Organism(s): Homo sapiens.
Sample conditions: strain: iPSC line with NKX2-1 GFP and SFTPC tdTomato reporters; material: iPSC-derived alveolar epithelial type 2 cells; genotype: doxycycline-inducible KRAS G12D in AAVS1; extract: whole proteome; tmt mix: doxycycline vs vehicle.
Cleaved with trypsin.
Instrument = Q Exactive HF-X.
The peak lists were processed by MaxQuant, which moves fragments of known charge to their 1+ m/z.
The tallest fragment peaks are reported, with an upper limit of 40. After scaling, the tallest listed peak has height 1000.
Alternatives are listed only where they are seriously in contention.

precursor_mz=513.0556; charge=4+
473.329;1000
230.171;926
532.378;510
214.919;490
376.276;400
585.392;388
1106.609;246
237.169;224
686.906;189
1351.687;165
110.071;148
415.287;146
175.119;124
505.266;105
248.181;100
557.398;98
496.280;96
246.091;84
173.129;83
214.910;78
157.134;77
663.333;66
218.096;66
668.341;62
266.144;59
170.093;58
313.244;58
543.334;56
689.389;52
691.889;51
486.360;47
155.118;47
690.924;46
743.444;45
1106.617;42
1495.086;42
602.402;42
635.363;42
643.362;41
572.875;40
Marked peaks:
- 230.171: tag ion
- 237.169: y2++
- 376.276: y1
- 473.329: y2
- 505.266: b2
- 572.875: y7++
- 663.333: b4
Rank 1: [+229.1629]-M[+15.9949]QASIEK[+229.1629]GGSLPK[+229.1629] - fairly high
Molecular formula: C81[13C]12H160N19[15N]3O26S; Calculated mass: 2048.1908 Da; Precursor mass error: +1.2 ppm; Matched intensity: 42%; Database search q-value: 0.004; Species: Homo sapiens; Measured neutral mass: 2048.193 Da; Order not shown by the fragments: M1-Q2, A3-S4, I5-E6, K7-L11